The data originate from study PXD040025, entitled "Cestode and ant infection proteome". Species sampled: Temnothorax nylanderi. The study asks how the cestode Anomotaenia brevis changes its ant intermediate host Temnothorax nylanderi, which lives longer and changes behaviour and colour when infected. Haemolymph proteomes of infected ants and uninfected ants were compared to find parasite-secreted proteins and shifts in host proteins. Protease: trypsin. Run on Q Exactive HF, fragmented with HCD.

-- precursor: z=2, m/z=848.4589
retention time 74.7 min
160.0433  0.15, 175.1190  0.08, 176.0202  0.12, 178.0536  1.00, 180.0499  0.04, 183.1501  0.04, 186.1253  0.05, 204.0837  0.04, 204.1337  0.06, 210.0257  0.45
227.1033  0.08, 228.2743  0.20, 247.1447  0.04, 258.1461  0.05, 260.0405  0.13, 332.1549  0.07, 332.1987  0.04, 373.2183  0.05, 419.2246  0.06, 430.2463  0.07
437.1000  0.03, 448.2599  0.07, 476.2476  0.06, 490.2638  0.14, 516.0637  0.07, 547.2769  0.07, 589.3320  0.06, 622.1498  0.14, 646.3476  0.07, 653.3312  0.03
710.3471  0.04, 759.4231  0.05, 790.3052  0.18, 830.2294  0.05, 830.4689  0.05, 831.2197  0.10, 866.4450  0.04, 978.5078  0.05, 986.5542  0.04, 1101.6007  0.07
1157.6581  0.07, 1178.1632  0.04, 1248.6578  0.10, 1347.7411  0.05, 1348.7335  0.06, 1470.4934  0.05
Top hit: (+57.02)-KYVFDNVALVASGQK
Chance of being right: 80%
Close rivals: K(+57.02)YVFDNVALVASGQK (5%)
Explained peaks (best match):
  186.1253 b1
  258.1461 y2-NH3
  332.1549 b2-NH3
  332.1987 y3
  419.2246 y4
  430.2463 b3-H2O
  448.2599 b3
  490.2638 y5
  589.3320 y6
  710.3471 b5
  986.5542 y10
  1101.6007 y11
  1248.6578 y12
  1347.7411 y13
  1348.7335 y13 M+1